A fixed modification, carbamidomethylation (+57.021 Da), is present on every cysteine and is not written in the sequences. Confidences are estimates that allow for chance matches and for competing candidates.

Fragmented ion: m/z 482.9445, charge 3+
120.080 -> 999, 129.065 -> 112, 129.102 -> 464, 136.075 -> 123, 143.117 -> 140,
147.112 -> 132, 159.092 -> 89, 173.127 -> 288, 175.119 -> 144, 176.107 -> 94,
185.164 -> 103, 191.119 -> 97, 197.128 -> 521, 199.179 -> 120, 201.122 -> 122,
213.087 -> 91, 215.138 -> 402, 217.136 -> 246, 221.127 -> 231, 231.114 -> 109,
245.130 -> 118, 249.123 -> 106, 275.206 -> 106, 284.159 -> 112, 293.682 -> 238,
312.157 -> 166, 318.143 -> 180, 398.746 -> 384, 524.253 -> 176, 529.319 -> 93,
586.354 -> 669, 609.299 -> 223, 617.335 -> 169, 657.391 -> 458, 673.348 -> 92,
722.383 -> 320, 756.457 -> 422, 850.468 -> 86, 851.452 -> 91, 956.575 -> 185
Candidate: EIFTSIVAPDVKK [99%]
Modified residues: none; Formula: C67H111N15O20; Calculated monoisotopic mass: 1445.8130 Da; Precursor error: -0.9 ppm; Bonds covered: 7 of 12; Protein match: 26S proteasome non-ATPase regulatory subunit 2 (rpn-1, Q9GZH5); Position in protein: 96-108; Stretches of unproven order: E1-F3, S5-I6, P9-V11
Annotated peaks:
m/z 120.08: imm. F
m/z 129.10: y1-H2O
m/z 147.11: y1
m/z 173.13: internal SI-CO
m/z 201.12: internal SI
m/z 213.09: internal PD
m/z 215.14: a2
m/z 221.13: internal FT-CO
m/z 231.11: internal FT-H2O
m/z 249.12: internal FT
m/z 275.21: y2
m/z 293.68: y5++
m/z 312.16: internal PDV
m/z 529.32: y10++
m/z 586.35: y5
m/z 657.39: y6
m/z 673.35: b6-H2O
m/z 756.46: y7
m/z 956.58: y9

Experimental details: Material from Caenorhabditis elegans was analysed. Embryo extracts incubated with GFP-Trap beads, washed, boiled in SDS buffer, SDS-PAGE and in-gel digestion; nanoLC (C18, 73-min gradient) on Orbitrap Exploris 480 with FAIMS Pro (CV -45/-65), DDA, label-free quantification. Recorded for this sample: material: embryos; treatment: heat stress (26 °C); extract: GFP-Trap immunoprecipitation. Digest: trypsin. Instrument and fragmentation method: Orbitrap Exploris 480, HCD.